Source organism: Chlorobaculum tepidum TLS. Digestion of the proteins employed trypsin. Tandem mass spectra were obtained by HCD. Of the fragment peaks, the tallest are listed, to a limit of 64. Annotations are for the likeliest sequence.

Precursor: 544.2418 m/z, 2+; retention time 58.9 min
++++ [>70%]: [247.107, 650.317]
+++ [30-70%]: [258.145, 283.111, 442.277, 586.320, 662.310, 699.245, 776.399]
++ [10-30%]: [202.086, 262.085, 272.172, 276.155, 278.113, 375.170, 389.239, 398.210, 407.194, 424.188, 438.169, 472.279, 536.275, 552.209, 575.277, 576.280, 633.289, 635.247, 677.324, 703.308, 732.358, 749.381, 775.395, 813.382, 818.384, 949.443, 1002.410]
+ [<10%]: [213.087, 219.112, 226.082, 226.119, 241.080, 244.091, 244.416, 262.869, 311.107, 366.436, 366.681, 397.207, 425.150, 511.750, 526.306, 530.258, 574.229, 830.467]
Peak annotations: {"a2+": 247.11, "y2-H2O+": 258.15, "y2+": 276.16, "internal NM[Oxidation]L": 375.17, "y3+": 389.24, "y6++": 407.19, "internal YNM[Oxidation]": 425.15, "b3+": 438.17, "y4-CH4SO+": 472.28, "y4+": 536.28, "b4+": 552.21, "y5-CH4SO+": 586.32, "y5-NH3+": 633.29, "b5-CH4SO+": 635.25, "y5+": 650.32, "b5+": 699.25, "y6-CH4SO+": 749.38, "y6+": 813.38}
Possible sequences:
* [Glu->pyro-Glu]-EYYNM[Oxidation]LEK | fair, 75%
* anything else | speculative, 25%